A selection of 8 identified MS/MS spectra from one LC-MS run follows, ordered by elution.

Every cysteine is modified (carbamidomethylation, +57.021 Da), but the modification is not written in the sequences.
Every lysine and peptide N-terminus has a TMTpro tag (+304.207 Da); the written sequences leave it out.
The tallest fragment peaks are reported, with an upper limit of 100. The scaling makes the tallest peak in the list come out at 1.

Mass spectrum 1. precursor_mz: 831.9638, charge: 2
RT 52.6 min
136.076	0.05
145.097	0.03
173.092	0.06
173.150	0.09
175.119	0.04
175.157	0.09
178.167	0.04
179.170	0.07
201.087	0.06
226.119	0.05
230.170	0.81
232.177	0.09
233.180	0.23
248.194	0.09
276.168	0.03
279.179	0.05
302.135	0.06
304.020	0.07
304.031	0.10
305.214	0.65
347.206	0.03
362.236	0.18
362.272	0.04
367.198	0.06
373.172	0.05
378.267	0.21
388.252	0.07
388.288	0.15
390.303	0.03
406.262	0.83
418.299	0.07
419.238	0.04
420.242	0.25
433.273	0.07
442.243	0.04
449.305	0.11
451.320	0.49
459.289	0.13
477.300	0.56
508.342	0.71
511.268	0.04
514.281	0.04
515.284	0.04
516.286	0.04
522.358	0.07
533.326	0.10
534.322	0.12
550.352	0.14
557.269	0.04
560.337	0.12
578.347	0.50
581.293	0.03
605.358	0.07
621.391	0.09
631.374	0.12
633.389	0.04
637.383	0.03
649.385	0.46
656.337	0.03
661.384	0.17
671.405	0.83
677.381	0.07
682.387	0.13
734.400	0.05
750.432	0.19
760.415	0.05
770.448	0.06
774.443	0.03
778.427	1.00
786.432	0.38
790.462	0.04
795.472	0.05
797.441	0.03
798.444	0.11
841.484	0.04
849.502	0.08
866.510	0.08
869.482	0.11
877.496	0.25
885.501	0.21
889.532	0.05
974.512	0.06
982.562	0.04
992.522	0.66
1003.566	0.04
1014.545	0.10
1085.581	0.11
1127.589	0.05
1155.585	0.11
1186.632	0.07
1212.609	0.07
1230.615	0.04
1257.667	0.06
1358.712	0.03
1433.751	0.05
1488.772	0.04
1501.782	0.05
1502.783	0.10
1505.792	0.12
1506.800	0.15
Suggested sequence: TATAEVDYGK [very strong, 99%]
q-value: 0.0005; Protein match: 4-hydroxy-2-oxoglutarate aldolase, mitochondrial (Hoga1, A6JHA2); Protein positions: 41-50; Species: Rattus norvegicus; Peptide ends: one end was not made by the enzyme; Order not fixed by the main ion series: none
Assigned peaks: 451.320 y_1 | 508.342 y_2 | 671.405 y_3 | 786.432 y_4 | 885.501 y_5 | 1014.545 y_6 | 1085.581 y_7 | 1186.632 y_8 | 1257.667 y_9 | 406.262 b_1 | 477.300 b_2 | 578.347 b_3 | 649.385 b_4 | 778.427 b_5 | 877.496 b_6 | 992.522 b_7 | 1155.585 b_8 | 1212.609 b_9 | 459.289 b_2-H2O | 560.337 b_3-H2O | 631.374 b_4-H2O | 760.415 b_5-H2O | 974.512 b_7-H2O | 378.267 a_1 | 449.305 a_2 | 550.352 a_3 | 621.391 a_4 | 750.432 a_5 | 849.502 a_6 | 1127.589 a_8 | 145.097 int AT-CO | 173.092 int AT | 201.087 int AE | 302.135 int TAE | 373.172 int ATAE | 136.076 immonium Y | 305.214 cleaved tag

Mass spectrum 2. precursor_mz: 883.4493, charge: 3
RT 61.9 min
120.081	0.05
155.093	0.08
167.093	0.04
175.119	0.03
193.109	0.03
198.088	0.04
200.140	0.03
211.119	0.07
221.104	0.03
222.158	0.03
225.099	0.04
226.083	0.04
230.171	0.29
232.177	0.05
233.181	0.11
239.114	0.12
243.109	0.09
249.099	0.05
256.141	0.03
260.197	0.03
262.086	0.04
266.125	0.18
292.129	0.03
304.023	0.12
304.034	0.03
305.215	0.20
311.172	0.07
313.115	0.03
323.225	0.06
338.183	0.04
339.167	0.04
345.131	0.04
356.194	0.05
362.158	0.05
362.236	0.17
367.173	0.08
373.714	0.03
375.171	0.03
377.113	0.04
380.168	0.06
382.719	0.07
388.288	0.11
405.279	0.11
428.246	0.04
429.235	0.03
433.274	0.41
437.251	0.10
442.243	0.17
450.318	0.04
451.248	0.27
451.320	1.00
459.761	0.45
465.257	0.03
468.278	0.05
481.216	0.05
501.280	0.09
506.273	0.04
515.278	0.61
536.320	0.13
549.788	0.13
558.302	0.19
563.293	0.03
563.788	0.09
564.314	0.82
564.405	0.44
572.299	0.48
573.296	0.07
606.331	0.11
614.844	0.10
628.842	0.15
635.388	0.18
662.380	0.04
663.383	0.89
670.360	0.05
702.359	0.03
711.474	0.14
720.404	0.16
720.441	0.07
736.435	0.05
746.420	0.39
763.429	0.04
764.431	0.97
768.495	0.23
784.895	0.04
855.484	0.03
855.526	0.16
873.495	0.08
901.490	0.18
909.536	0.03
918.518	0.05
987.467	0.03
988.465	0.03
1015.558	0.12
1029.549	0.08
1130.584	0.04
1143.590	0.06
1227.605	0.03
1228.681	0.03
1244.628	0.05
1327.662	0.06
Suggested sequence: GAMVTHQNIM[Oxidation]NDCSGFIK with an M+1 precursor [very strong, 99%]
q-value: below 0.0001; Protein match: Long-chain-fatty-acid--CoA ligase 1 (Acsl1, P18163); Protein positions: 286-303; Species: Rattus norvegicus; Order not fixed by the main ion series: none
Assigned peaks: 451.320 y_1 | 564.405 y_2 | 711.474 y_3 | 768.495 y_4 | 855.526 y_5 | 1015.558 y_6 | 1130.584 y_7 | 1244.628 y_8 | 362.236 b_1 | 433.274 b_2 | 564.314 b_3 | 663.383 b_4 | 764.431 b_5 | 901.490 b_6 | 451.248 b_6^2 | 1029.549 b_7 | 515.278 b_7^2 | 1143.590 b_8 | 572.299 b_8^2 | 628.842 b_9^2 | 702.359 b_10^2 | 1227.605 y_8-NH3 | 1327.662 y_9-CH4SO | 746.420 b_5-H2O | 442.243 b_6-H2O^2 | 506.273 b_7-H2O^2 | 563.293 b_8-H2O^2 | 563.788 b_8-NH3^2 | 405.279 a_2 | 536.320 a_3 | 635.388 a_4 | 736.435 a_5 | 873.495 a_6 | 211.119 int TH-CO | 221.104 int TH-H2O | 239.114 int TH | 243.109 int QN | 262.086 int M[Oxidation]N | 266.125 int HQ | 292.129 int SGF | 338.183 int VTH | 356.194 int QNI | 367.173 int THQ | 375.171 int NIM[Oxidation] | 377.113 int M[Oxidation]ND | 380.168 int HQN | 481.216 int THQN | 120.081 immonium F | 305.215 cleaved tag

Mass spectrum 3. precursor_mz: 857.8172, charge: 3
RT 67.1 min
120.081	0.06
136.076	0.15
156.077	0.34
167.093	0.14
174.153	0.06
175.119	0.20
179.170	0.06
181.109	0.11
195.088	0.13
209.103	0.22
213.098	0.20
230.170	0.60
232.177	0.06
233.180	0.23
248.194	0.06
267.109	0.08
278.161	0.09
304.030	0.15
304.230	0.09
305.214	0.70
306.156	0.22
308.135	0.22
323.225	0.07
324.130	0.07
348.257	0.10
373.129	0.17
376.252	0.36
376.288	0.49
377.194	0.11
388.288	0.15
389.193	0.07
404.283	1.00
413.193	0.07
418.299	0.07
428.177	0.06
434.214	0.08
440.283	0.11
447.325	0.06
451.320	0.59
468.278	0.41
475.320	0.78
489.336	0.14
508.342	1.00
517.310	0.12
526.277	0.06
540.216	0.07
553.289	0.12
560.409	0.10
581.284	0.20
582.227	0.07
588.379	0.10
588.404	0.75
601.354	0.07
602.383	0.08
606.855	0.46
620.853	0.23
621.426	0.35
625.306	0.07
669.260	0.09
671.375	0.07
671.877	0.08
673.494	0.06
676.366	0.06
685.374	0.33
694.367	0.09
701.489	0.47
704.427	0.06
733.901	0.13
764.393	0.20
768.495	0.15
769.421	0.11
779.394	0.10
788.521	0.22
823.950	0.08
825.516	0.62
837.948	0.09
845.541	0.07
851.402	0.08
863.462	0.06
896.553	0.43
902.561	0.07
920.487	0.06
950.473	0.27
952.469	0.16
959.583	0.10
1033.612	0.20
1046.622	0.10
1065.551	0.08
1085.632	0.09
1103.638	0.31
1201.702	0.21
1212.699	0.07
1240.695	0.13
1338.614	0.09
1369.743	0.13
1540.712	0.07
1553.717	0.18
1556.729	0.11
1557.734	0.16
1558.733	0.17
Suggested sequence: VALLSGGGSGHEPAHAGFIGK with an M+1 precursor [very strong, 99%]
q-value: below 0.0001; Protein match: Triokinase/FMN cyclase (Tkfc, Q4KLZ6); Protein positions: 49-69; Species: Rattus norvegicus; Order not fixed by the main ion series: none
Assigned peaks: 451.320 y_1 | 508.342 y_2 | 621.426 y_3 | 768.495 y_4 | 825.516 y_5 | 896.553 y_6 | 1033.612 y_7 | 517.310 y_7^2 | 1201.702 y_9 | 601.354 y_9^2 | 404.283 b_1 | 475.320 b_2 | 588.404 b_3 | 701.489 b_4 | 788.521 b_5 | 845.541 b_6 | 902.561 b_7 | 959.583 b_8 | 1046.622 b_9 | 1103.638 b_10 | 1240.695 b_11 | 620.853 b_11^2 | 1369.743 b_12 | 685.374 b_12^2 | 733.901 b_13^2 | 769.421 b_14^2 | 837.948 b_15^2 | 1085.632 b_10-H2O | 676.366 b_12-H2O^2 | 376.288 a_1 | 447.325 a_2 | 560.409 a_3 | 673.494 a_4 | 1212.699 a_11 | 167.093 int GH-CO | 181.109 int AH-CO | 195.088 int GH | 209.103 int AH | 267.109 int HE | 306.156 int PAH | 324.130 int GHE | 377.194 int PAHA | 413.193 int HAGF | 434.214 int PAHAG | 581.284 int PAHAGF | 120.081 immonium F | 305.214 cleaved tag

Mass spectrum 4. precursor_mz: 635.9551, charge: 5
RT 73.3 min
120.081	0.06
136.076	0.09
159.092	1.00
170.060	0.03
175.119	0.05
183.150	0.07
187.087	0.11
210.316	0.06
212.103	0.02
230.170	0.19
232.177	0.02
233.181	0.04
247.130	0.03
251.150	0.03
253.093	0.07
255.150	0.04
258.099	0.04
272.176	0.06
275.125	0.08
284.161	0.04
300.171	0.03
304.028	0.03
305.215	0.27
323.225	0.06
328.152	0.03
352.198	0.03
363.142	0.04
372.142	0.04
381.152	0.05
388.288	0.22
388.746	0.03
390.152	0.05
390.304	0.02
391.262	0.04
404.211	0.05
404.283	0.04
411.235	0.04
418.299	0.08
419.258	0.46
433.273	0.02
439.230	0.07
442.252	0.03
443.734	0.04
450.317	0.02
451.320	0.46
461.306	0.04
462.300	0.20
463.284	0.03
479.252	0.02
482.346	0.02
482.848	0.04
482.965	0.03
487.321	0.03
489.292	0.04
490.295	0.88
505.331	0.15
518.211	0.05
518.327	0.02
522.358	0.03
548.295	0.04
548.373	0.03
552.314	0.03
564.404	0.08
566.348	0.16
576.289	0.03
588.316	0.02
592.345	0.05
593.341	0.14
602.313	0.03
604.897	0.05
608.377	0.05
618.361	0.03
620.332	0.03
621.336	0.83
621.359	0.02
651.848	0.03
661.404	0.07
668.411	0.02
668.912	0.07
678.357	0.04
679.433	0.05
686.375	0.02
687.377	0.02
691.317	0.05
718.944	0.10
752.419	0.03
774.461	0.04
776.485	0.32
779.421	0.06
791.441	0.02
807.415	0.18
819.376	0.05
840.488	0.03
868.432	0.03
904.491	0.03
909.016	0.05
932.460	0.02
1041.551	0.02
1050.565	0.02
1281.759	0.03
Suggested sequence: NAMWLSTIHHDQPMKPLDK with an M+1 precursor [very strong, 99%]
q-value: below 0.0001; Protein match: UDP-glucuronosyltransferase 2B37 (Ugt2b37, P19488); Protein positions: 442-460; Species: Rattus norvegicus; Order not fixed by the main ion series: S6-H9, D11-Q12, P13-M14
Assigned peaks: 451.320 y_1 | 566.348 y_2 | 679.433 y_3 | 776.485 y_4 | 388.746 y_4^2 | 604.897 y_5^2 | 718.944 y_7^2 | 840.488 y_9^2 | 909.016 y_10^2 | 752.419 y_14^3 | 419.258 b_1 | 490.295 b_2 | 621.336 b_3 | 807.415 b_4 | 774.461 y_8-NH3^2 | 391.262 a_1 | 462.300 a_2 | 593.341 a_3 | 779.421 a_4 | 247.130 int HH-CO | 251.150 int IH | 253.093 int HD | 272.176 int WL-CO | 275.125 int HH | 300.171 int WL | 352.198 int TIH | 381.152 int HDQ | 390.152 int HHD | 439.230 int STIH | 518.211 int HHDQ | 661.404 int PMK | 159.092 immonium W | 305.215 cleaved tag

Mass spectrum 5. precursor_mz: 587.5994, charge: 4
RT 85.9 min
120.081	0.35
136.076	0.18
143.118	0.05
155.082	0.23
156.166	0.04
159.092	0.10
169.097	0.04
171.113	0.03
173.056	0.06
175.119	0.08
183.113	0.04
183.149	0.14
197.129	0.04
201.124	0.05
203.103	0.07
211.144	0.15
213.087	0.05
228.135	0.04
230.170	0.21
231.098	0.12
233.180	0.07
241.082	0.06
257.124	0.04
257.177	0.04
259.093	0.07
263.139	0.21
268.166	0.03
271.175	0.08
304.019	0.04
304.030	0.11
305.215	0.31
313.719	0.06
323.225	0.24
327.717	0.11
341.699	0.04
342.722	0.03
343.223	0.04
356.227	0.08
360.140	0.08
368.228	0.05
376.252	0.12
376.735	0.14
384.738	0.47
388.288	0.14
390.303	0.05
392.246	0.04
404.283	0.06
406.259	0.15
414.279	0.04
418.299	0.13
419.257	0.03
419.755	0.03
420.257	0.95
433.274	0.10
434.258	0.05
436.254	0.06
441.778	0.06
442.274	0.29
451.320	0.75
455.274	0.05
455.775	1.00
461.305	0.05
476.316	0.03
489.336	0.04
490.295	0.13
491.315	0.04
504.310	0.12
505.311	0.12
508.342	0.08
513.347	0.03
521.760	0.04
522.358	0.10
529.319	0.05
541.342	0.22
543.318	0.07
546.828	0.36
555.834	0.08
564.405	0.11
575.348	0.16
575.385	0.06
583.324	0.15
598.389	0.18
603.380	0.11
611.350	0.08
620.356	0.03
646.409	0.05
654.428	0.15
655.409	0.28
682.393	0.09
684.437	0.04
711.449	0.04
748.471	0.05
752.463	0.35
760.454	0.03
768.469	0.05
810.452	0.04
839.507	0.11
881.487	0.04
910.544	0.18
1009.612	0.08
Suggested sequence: HVIGGAAVTEEIIPGFK with an M+1 precursor [very strong, 99%]
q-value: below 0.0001; Protein match: Pyridine nucleotide-disulfide oxidoreductase domain-containing protein 2 (Pyroxd2, Q68FT3); Protein positions: 67-83; Species: Rattus norvegicus; Order not fixed by the main ion series: E11-I12
Assigned peaks: 451.320 y_1 | 598.389 y_2 | 655.409 y_3 | 752.463 y_4 | 376.735 y_4^2 | 433.274 y_5^2 | 442.274 b_1 | 541.342 b_2 | 271.175 b_2^2 | 654.428 b_3 | 327.717 b_3^2 | 711.449 b_4 | 356.227 b_4^2 | 768.469 b_5 | 384.738 b_5^2 | 839.507 b_6 | 420.257 b_6^2 | 910.544 b_7 | 455.775 b_7^2 | 1009.612 b_8 | 505.311 b_8^2 | 555.834 b_9^2 | 620.356 b_10^2 | 546.828 b_9-H2O^2 | 611.350 b_10-H2O^2 | 414.279 a_1 | 513.347 a_2 | 143.118 int IG-CO | 155.082 int PG | 171.113 int IG | 183.113 int VT-H2O | 183.149 int IP-CO | 201.124 int VT | 203.103 int TE-CO | 211.144 int IP | 213.087 int TE-H2O | 228.135 int IGG | 231.098 int TE | 241.082 int EE-H2O | 257.124 int GGAA | 259.093 int EE | 268.166 int IPG | 360.140 int TEE | 120.081 immonium F | 305.215 cleaved tag

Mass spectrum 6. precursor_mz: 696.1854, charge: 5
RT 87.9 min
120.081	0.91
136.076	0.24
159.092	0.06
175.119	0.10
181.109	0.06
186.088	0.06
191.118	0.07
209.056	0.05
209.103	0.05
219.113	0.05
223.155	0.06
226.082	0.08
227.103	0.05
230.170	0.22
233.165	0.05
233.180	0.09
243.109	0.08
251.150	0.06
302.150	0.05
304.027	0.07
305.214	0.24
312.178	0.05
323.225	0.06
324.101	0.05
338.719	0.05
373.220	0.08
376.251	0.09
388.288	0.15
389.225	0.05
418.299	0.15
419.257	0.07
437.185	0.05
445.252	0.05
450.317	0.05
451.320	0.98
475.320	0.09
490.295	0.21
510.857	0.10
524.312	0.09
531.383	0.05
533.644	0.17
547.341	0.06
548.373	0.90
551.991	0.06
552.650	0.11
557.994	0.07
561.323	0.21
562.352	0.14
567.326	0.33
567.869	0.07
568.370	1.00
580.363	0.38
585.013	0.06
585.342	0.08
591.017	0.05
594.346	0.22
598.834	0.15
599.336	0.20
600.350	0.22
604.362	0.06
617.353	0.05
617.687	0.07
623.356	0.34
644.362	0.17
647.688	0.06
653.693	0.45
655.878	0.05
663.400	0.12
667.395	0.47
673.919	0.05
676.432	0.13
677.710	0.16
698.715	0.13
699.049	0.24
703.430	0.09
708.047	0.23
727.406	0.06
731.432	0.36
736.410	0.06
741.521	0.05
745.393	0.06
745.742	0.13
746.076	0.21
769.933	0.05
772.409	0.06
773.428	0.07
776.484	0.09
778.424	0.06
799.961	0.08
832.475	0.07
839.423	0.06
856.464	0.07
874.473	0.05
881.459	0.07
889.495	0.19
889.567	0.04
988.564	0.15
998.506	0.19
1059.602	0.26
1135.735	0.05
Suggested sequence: AVLKDPNDHTVCYLLFANQSEK with an M+2 precursor [very strong, 98%]
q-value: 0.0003; Protein match: NADH-cytochrome b5 reductase 3 (Cyb5r3, P20070); Protein positions: 193-214; Species: Rattus norvegicus; Order not fixed by the main ion series: L3-K4, P6-N7, L15-Q19
Assigned peaks: 451.320 y_1 | 580.363 y_2 | 667.395 y_3 | 376.251 b_1 | 475.320 b_2 | 510.857 b_4^2 | 1135.735 b_5 | 568.370 b_5^2 | 673.919 b_7^2 | 731.432 b_8^2 | 799.961 b_9^2 | 533.644 b_9^3 | 567.326 b_10^3 | 600.350 b_11^3 | 653.693 b_12^3 | 708.047 b_13^3 | 745.742 b_14^3 | 562.352 y_2-H2O | 778.424 y_4-NH3 | 389.225 y_4-H2O^2 | 186.088 int AN | 191.118 int FA-CO | 219.113 int FA | 243.109 int NQ | 324.101 int CY | 437.185 int CYL | 120.081 immonium F | 136.076 immonium Y | 305.214 cleaved tag | 746.076 b_14^3 isotope

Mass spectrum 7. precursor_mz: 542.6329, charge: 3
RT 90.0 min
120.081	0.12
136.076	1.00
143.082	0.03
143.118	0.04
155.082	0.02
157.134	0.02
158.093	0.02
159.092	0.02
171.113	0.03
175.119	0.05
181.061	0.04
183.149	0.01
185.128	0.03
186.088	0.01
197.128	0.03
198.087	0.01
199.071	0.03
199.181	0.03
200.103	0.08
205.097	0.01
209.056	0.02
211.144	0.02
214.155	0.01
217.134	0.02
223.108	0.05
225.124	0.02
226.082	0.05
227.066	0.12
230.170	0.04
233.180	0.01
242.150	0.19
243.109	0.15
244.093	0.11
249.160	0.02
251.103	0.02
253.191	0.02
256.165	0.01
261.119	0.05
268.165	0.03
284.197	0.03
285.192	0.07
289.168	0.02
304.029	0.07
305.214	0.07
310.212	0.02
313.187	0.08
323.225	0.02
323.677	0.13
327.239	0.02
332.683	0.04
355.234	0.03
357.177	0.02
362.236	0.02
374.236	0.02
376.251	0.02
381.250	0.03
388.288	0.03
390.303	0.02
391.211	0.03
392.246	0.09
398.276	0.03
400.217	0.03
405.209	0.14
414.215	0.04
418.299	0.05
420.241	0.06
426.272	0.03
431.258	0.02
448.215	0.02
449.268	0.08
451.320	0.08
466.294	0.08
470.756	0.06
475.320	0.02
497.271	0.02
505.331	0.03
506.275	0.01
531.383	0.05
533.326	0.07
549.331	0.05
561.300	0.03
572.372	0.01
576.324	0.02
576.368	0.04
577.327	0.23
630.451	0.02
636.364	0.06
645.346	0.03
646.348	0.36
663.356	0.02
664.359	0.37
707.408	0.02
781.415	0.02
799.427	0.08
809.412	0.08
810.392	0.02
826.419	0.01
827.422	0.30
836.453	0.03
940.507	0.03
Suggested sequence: SGQSYLAAGLLQN [very strong, 99%]
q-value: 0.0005; Protein match: Peroxisomal trans-2-enoyl-CoA reductase (Pecr, Q9WVK3); Protein positions: 6-18; Species: Rattus norvegicus; Peptide ends: one end was not made by the enzyme; Order not fixed by the main ion series: A7-L11, Q12-N13
Assigned peaks: 261.119 y_2 | 392.246 b_1 | 449.268 b_2 | 577.327 b_3 | 664.359 b_4 | 827.422 b_5 | 940.507 b_6 | 243.109 y_2-H2O | 244.093 y_2-NH3 | 357.177 y_3-NH3 | 431.258 b_2-H2O | 646.348 b_4-H2O | 809.412 b_5-H2O | 810.392 b_5-NH3 | 549.331 a_3 | 636.364 a_4 | 799.427 a_5 | 143.082 int AA | 143.118 int GL-CO | 157.134 int LA-CO | 158.093 int GQ-CO | 171.113 int GL | 185.128 int LA | 186.088 int GQ | 200.103 int AAG | 214.155 int LQ-CO | 223.108 int SY-CO | 242.150 int LQ | 251.103 int SY | 256.165 int LAA | 284.197 int GLL | 313.187 int LAAG | 355.234 int LLQ | 136.076 immonium Y | 305.214 cleaved tag

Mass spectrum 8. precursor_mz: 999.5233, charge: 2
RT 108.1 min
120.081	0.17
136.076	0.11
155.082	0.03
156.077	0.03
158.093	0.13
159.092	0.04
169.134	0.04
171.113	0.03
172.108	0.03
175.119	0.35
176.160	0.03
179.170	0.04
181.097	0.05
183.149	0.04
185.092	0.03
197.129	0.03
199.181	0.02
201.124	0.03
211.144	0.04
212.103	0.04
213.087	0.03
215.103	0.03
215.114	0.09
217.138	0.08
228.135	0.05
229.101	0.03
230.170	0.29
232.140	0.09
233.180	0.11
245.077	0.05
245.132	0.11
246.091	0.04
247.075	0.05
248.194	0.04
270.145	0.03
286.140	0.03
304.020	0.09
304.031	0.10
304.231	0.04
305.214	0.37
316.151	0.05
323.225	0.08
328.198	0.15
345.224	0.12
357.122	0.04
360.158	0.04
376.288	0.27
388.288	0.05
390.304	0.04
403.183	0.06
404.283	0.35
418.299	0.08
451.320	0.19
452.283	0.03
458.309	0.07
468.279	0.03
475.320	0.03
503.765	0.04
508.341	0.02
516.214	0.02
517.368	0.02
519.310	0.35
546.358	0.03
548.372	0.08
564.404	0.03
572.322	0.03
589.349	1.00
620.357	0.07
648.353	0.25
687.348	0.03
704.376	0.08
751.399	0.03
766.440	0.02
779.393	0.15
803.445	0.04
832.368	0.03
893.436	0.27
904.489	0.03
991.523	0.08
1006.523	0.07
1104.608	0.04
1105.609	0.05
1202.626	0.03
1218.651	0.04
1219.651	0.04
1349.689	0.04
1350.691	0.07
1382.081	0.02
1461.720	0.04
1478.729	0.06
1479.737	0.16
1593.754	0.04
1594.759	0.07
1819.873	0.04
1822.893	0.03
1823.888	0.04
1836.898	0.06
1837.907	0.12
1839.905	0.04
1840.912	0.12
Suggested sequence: VDEMNISTVDMILGR with an M+1 precursor [very strong, 99%]
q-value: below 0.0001; Protein match: All-trans-retinol dehydrogenase [NAD(+)] ADH4 (Adh4, Q64563); Protein positions: 301-315; Species: Rattus norvegicus; Order not fixed by the main ion series: none
Assigned peaks: 175.119 y_1 | 232.140 y_2 | 345.224 y_3 | 458.309 y_4 | 589.349 y_5 | 704.376 y_6 | 803.445 y_7 | 904.489 y_8 | 991.523 y_9 | 1104.608 y_10 | 1218.651 y_11 | 1349.689 y_12 | 1478.729 y_13 | 1593.754 y_14 | 404.283 b_1 | 519.310 b_2 | 648.353 b_3 | 779.393 b_4 | 893.436 b_5 | 1006.523 b_6 | 158.093 y_1-NH3 | 215.114 y_2-NH3 | 328.198 y_3-NH3 | 572.322 y_5-NH3 | 687.348 y_6-NH3 | 1461.720 y_13-NH3 | 376.288 a_1 | 620.357 a_3 | 751.399 a_4 | 171.113 int LG | 201.124 int IS | 215.103 int VD | 217.138 int MI-CO | 228.135 int NI | 245.077 int DE | 245.132 int MI | 246.091 int MN | 247.075 int DM | 316.151 int TVD | 360.158 int DMI | 403.183 int STVD | 305.214 cleaved tag | 1105.609 y_10 isotope | 1219.651 y_11 isotope | 1350.691 y_12 isotope | 1479.737 y_13 isotope | 1594.759 y_14 isotope

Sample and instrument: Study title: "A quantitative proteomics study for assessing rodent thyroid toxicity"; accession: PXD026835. Sample organism: Rattus norvegicus. Digestion was done with trypsin. MS instrument: Q Exactive HF | fragmentation: HCD.